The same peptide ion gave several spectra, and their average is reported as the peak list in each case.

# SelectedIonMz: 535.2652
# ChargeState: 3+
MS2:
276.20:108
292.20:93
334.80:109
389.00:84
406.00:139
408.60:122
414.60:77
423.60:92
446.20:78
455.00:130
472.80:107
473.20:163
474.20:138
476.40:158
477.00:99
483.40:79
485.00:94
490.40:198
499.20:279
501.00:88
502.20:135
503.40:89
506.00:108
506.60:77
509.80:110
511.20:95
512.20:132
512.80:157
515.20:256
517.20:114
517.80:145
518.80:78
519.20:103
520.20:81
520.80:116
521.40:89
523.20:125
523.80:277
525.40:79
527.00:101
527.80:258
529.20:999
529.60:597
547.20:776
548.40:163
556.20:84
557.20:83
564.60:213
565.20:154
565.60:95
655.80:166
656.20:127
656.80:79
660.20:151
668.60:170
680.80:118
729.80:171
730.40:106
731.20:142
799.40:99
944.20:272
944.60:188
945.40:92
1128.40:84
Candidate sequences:
* LQQESDDQIASLEK | 0.99
PTMs: none
Elemental formula: C66H110N18O28
Calculated mass: 1602.7737 Da
Annotation:
276.20  y2
389.00  y3
476.40  y4
547.20  y5
660.20  y6
509.80  y9^2+
499.20  b4
408.60  b7^2+
944.20  b8
472.80  b8^2+
1128.40  b10
564.60  b10^2+

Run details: The biological material was derived from Danio rerio. Precursor fragmentation: CID. The fragment scans are low resolution (about ±0.5 m/z).